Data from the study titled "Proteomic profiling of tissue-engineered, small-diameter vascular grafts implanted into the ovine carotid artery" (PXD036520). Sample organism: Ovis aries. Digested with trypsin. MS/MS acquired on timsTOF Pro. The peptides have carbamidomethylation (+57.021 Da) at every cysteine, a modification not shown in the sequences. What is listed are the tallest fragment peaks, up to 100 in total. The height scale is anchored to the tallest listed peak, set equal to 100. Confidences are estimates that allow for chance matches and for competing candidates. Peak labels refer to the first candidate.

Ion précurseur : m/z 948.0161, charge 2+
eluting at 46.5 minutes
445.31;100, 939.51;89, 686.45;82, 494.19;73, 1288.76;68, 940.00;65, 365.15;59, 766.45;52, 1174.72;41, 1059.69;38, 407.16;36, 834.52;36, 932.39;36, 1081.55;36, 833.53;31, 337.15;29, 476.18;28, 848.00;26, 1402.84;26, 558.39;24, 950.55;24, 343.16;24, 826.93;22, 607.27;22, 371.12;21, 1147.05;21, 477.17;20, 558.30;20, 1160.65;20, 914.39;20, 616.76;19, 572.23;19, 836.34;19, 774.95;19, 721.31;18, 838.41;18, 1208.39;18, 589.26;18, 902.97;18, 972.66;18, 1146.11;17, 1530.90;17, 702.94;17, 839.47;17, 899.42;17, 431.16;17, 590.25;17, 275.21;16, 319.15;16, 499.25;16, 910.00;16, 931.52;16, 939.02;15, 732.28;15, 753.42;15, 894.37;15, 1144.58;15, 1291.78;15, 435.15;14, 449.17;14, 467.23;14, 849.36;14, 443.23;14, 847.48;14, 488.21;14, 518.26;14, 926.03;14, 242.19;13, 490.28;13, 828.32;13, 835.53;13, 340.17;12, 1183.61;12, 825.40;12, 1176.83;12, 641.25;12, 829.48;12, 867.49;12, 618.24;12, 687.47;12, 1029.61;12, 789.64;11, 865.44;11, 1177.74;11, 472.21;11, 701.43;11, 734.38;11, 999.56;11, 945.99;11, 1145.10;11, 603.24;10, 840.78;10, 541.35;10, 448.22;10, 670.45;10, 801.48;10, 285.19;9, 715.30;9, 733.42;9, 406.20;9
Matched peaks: none made
Peptide: no reliable match
Measured neutral mass: 1894.018 Da